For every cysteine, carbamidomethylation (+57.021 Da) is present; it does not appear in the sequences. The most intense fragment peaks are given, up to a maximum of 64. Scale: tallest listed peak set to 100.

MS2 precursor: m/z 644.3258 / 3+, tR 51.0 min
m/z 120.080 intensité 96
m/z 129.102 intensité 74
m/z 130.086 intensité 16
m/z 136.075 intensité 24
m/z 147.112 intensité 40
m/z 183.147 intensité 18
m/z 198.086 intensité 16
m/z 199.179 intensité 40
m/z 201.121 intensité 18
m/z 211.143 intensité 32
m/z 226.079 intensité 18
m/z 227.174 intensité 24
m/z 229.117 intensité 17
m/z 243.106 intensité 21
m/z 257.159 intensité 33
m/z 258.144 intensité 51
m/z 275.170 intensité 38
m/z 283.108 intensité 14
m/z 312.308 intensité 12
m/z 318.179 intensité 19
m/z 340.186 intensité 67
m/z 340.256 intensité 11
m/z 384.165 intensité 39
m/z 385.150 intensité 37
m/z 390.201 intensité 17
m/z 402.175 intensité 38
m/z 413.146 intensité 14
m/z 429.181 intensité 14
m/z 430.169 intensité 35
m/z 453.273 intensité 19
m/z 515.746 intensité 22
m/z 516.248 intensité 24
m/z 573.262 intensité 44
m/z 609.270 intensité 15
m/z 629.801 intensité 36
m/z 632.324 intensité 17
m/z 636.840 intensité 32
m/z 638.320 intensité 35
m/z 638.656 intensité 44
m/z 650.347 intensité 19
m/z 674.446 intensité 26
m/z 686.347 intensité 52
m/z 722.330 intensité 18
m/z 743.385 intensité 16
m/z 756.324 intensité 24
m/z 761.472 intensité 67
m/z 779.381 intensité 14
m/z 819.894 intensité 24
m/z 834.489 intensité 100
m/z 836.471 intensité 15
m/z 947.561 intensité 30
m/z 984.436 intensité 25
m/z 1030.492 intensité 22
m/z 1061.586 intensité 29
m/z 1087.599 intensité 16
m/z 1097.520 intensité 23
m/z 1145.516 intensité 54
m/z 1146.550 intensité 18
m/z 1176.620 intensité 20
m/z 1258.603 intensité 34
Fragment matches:
y1	147.112
y2	275.170
y3	390.201
y5	650.347
y6	779.381
y9	1030.492
y9++	515.746
y10	1145.516
y10++	573.262
y11	1258.603
y11++	629.801
y12++	686.347
b2	243.106
y1-H2O	129.102
y1-NH3	130.086
y2-H2O	257.159
y2-NH3	258.144
y5-H2O	632.324
b2-NH3	226.079
b3-NH3	283.108
b4-H2O	429.181
b4-NH3	430.169
b15-H2O++	819.894
parent-H2O+++	638.320
parent-NH3+++	638.656
internal-II-CO	199.179
internal-LD-CO	201.121
internal-II	227.174
internal-LD	229.117
internal-GFI	318.179
internal-IIL	340.256
imm. F	120.080
y9++ isotope	516.248
Candidates:
1. QNGFIILDGGHELFDQK (confidence 99%)
Modifications: none; Molecular formula: C87H131N23O27; Calculated monoisotopic mass: 1929.9585 Da; Error: -1.5 ppm; Explained intensity: 57%; From protein: Piwi domain-containing protein (vsra-1, A0ACB0XJX6); Organism: Caenorhabditis elegans

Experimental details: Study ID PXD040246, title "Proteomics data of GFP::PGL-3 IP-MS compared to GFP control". Species of origin: Caenorhabditis elegans. Conditions of this sample: material: embryos; treatment: heat stress (26 °C); extract: GFP-Trap immunoprecipitation. Proteolytic enzyme: trypsin. The instrument was Orbitrap Exploris 480, and the fragmentation method was HCD.